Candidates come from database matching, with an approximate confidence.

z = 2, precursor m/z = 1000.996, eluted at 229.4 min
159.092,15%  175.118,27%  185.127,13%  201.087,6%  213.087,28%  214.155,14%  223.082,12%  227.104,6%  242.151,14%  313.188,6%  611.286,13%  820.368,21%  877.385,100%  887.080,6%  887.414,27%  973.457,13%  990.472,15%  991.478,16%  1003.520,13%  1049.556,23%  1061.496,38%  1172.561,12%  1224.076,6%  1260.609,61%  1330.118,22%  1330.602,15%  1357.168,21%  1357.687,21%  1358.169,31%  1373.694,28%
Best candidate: QIAEWLAQAIGPC[Carbamidomethyl]TEWK - near certain, 99%
Modified residues: carbamidomethylation on C13 | Calculated monoisotopic mass: 1999.9826 Da | Matched intensity: 52% | Cleavages seen: 7 of 16 | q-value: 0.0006 | From protein: Uncharacterized protein (PP_1523, Q88MP7) | Protein positions: 19-35 | Organism: Pseudomonas putida | Measured neutral mass: 1999.977 Da | Order taken from the database: Q1-I2, E4-W5, A7-A9, P12-K17
Fragment assignments: 820.368 -> y6 | 877.385 -> y7 | 990.472 -> y8 | 1260.609 -> y11 | 1373.694 -> y12 | 242.151 -> b2 | 313.188 -> b3 | 973.457 -> y8-NH3 | 611.286 -> b5-NH3 | 214.155 -> a2 | 185.127 -> int(IA) | 201.087 -> int(AE) | 159.092 -> imm. W | 991.478 -> y8 M+1

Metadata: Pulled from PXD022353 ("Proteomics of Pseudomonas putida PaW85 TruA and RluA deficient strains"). The sample is from Pseudomonas putida KT2440. Conditions of this sample: strain: PaW85 (KT2440 isogenic); material: whole cells; genotype: truA deletion; medium: M9 glucose + casamino acids; time: mid-log phase. Digest: trypsin. The data come from LTQ Orbitrap XL.